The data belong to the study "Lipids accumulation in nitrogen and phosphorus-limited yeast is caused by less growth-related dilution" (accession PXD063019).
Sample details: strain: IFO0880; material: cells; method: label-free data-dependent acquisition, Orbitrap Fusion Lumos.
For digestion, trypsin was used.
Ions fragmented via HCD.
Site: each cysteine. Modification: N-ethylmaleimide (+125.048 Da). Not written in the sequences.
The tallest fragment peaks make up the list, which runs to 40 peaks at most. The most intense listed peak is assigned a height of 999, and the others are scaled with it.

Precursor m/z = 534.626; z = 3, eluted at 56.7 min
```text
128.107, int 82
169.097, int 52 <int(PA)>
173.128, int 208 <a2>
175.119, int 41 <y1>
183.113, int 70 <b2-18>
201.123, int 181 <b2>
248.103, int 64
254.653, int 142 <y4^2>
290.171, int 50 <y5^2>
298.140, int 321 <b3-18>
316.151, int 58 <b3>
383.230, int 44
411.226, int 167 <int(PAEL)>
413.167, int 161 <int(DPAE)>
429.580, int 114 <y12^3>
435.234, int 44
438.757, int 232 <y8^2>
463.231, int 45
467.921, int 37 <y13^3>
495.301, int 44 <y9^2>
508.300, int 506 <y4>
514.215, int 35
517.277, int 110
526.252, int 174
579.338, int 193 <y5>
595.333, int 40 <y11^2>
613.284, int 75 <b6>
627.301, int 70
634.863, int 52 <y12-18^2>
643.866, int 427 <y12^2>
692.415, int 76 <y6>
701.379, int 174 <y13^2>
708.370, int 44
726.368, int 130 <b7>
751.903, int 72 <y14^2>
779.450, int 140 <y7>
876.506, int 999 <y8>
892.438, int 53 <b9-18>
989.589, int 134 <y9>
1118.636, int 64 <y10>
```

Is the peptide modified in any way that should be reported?
No, none.

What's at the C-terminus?
It is arginine (R).

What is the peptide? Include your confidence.
VTDPAELPSLAPVHR, 0.99